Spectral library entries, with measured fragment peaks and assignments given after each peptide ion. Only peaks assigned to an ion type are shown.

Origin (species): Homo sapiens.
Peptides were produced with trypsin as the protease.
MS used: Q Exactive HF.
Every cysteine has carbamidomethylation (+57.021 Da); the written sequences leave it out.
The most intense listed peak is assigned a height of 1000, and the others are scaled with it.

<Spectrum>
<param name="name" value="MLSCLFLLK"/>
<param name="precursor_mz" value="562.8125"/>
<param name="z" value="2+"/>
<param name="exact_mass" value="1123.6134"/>
<peak_mz>84.08 86.10 120.08 129.10 130.09 147.11 242.19 260.20 261.16 373.28 520.35 554.30 587.27 752.35 837.44 865.43 978.52</peak_mz>
<y>242 1000 213 450 411 771 22 377 20 129 123 69 24 228 22 207 41</y>
<label>"Imm-K-NH3" "Imm-L/I" "Imm-F" "y1-H2O" "y1-NH3" "y1" "y2-H2O" "y2" "int(LF)" "y3" "y4" "parent-NH3²⁺" "b5-H2O" "b6" "a7" "b7" "b8"</label>
</Spectrum>
Estimated probability: 0.90

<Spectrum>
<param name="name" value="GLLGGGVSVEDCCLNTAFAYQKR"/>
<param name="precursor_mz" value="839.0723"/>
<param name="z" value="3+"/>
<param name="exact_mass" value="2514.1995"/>
<peak_mz>175.12 228.13 284.20 431.27 594.34 665.37 766.37 812.45 823.87 883.47 888.40 937.93 981.45 984.51 1059.48 1079.48 1088.00 1098.56 1116.51 1173.07 1211.65 1220.57 1229.58 1775.76</peak_mz>
<y>314 148 141 291 348 394 313 483 137 323 381 130 1000 429 942 137 299 503 909 144 264 253 604 309</y>
<label>"y1" "int(LGG)" "b3" "y3" "y4" "y5" "y12²⁺" "y6" "y13²⁺" "y7" "y14²⁺" "y15²⁺" "y16²⁺" "b11" "y18²⁺" "y19-NH3²⁺" "y19²⁺" "y9" "y20²⁺" "y21²⁺" "y10" "y22-H2O²⁺" "y22²⁺" "y14"</label>
</Spectrum>
Estimated probability: 0.99

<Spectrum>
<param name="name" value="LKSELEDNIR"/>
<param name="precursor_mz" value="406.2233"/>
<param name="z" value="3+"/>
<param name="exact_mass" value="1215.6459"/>
<peak_mz>86.10 102.06 175.12 189.09 217.08 242.19 243.13 288.20 402.24 458.26 517.27 571.34 628.31 629.29 646.32</peak_mz>
<y>1000 338 504 59 168 74 58 233 371 237 759 71 319 49 335</y>
<label>"Imm-L/I" "Imm-E" "y1" "int(SE-CO)" "int(SE)" "b2" "int(EL)" "y2" "y3" "b4" "y4" "b5" "y5-H2O" "y5-NH3" "y5"</label>
</Spectrum>
Estimated probability: 0.99